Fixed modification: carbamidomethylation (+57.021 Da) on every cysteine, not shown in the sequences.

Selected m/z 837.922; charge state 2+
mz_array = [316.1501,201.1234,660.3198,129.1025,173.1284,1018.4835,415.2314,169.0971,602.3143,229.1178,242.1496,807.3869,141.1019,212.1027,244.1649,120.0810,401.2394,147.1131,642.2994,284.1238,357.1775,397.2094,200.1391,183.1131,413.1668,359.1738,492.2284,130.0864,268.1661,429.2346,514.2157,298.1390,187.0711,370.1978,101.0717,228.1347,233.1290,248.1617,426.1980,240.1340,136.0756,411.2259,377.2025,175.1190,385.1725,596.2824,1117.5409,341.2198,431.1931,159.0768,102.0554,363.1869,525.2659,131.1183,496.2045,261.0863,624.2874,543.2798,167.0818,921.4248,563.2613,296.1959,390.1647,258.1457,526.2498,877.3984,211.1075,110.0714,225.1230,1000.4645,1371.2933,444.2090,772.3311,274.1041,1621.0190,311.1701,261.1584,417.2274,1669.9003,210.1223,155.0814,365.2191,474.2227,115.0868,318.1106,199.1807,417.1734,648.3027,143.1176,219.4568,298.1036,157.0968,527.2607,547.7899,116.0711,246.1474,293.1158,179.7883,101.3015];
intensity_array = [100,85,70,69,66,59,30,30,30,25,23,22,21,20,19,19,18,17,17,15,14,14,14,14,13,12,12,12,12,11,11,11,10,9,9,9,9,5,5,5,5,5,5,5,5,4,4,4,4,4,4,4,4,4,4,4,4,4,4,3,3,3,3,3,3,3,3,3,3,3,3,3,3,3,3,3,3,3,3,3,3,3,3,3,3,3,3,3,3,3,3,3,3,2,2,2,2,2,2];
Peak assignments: 147.1131 [y1] | 248.1617 [y2] | 377.2025 [y3] | 492.2284 [y4] | 563.2613 [y5] | 660.3198 [y6] | 807.3869 [y7] | 921.4248 [y8] | 1018.4835 [y9] | 201.1234 [b2] | 316.1501 [b3] | 429.2346 [b4] | 129.1025 [y1-H2O] | 130.0864 [y1-NH3] | 474.2227 [y4-H2O] | 1000.4645 [y9-H2O] | 183.1131 [b2-H2O] | 298.1390 [b3-H2O] | 411.2259 [b4-H2O] | 173.1284 [a2] | 401.2394 [a4] | 141.1019 [int. PA-CO] | 159.0768 [int. AD-CO] | 169.0971 [int. PA] | 187.0711 [int. AD] | 200.1391 [int. QV-CO] | 212.1027 [int. PN] | 228.1347 [int. QV] | 229.1178 [int. LD] | 242.1496 [int. IQ] | 284.1238 [int. PAD] | 311.1701 [int. VPN] | 341.2198 [int. IQV] | 357.1775 [int. DIQ] | 359.1738 [int. PNF] | 413.1668 [int. PADE] | 431.1931 [int. FPAD] | 514.2157 [int. PADET] | 527.2607 [int. PNFPA] | 101.0717 [imm(Q)] | 102.0554 [imm(E)] | 120.0810 [imm(F)]
Peptide matches:
* SLDIQVPNFPADETK selected as M+1 [90%]
Mods: none | Monoisotopic mass: 1672.8308 Da | Matched intensity: 74% | Bonds covered: 12 of 14 | Protein's organism: Homo sapiens | Precursor neutral mass: 1673.829 Da (M+1 peak) | Order not shown by the fragments: S1-L2, Q5-V6

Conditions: Origin (species): Homo sapiens. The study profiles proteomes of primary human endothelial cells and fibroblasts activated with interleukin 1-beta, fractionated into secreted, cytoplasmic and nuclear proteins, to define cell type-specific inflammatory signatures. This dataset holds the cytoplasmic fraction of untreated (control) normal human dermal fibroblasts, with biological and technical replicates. Sample details: material: primary fibroblasts; treatment: untreated control; extract: cytoplasmic fraction; method: LC-MS/MS data-dependent, Q Exactive, label-free. The proteins had been digested by trypsin. Fragmented by HCD.